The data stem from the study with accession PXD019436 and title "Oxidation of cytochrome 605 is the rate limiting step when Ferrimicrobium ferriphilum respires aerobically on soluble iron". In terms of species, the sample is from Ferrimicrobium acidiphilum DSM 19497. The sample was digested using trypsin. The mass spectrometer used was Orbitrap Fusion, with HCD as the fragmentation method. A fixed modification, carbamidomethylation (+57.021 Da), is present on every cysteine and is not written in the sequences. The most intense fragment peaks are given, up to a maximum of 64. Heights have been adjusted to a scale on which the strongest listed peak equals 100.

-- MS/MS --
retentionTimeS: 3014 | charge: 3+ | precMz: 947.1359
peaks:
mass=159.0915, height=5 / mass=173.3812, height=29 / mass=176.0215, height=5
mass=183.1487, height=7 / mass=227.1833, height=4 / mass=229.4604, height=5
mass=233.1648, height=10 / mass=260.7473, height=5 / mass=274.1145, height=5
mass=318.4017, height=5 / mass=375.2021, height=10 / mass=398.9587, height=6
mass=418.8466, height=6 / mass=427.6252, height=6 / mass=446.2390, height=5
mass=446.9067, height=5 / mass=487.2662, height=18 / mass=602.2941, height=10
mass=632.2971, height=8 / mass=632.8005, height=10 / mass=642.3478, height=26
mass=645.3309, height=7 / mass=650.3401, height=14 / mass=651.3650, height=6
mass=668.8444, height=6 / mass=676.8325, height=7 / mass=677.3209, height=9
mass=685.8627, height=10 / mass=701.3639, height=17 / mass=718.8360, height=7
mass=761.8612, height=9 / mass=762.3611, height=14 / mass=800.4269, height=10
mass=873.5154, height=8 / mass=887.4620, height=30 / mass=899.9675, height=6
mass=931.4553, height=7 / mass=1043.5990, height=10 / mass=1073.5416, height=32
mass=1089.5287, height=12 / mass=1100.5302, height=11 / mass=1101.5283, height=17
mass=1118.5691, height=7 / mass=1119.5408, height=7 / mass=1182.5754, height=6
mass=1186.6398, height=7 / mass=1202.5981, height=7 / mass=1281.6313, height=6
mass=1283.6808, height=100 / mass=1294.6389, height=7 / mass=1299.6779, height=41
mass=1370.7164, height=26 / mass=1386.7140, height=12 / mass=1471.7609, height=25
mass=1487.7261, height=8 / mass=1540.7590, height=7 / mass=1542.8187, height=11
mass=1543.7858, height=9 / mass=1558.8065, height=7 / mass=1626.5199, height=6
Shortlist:
- FLNAQAGDLSTYATSP[Oxidation]IWSVVDGPWK	20%
- FLNAQAGDLSTYATSPIW[Oxidation]SVVDGPWK	10%
- anything else	70%
The doubt is over which residue is modified.
Peak annotations, assuming the first: 487.2662: y4; 602.2941: y5; 701.3639: y6; 800.4269: y7; 887.4620: y8; 1073.5416: y9; 1186.6398: y10; 1299.6779: y11; 650.3401: y11(2+); 1386.7140: y12; 1487.7261: y13; 1558.8065: y14; 375.2021: b3; 446.2390: b4; 645.3309: b6; 1118.5691: b11; 1281.6313: b12; 1540.7590: y14-18; 1089.5287: y20-17(2+); 1100.5302: b11-18; 1101.5283: b11-17; 233.1648: a2; 159.0915: imm W